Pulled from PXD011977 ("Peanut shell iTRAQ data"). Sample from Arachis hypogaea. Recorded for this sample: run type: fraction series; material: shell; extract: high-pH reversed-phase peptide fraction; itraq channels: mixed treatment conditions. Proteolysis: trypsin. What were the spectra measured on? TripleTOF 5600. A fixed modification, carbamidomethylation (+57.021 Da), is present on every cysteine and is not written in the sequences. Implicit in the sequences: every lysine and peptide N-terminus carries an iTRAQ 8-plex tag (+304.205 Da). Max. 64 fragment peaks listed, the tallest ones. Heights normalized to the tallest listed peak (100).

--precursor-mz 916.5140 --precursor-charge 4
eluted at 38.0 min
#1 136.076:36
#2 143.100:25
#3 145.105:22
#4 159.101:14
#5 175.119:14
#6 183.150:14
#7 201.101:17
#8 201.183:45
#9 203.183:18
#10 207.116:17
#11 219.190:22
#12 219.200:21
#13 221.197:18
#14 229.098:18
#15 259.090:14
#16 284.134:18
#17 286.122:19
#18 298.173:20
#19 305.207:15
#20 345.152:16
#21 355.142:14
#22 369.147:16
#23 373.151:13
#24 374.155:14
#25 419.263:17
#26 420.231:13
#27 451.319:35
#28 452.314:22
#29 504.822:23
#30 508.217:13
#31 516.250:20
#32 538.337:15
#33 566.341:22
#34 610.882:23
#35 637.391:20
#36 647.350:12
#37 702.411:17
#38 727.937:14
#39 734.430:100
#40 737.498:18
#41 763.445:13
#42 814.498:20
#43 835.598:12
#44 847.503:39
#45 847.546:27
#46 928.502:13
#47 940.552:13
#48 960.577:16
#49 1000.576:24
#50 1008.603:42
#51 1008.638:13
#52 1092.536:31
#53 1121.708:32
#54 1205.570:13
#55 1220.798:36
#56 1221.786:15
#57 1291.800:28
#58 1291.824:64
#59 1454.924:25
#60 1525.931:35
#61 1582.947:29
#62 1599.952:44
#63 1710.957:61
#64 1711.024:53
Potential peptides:
- KVGDLVAYAGQPMGSYAEEQILPADK, confident
PTMs: only the fixed ones; Chemical formula: C143[13C]21H264N39[15N]3O49S; Error: +13.0 ppm; Measured neutral mass: 3662.027 Da; Residues whose order the peaks leave open: K1-D4, P12-I21
Peak identities:
mz,ion
734.43,y4
1291.82,b7
1711.02,b11
847.50,y5
136.08,imm. Y
1220.80,b6
451.32,y1
1525.93,b9
1121.71,b5
1582.95,b10
504.82,b4^2
566.34,y2
637.39,y3
286.12,int. PMG
727.94,b8^2
1008.64,b4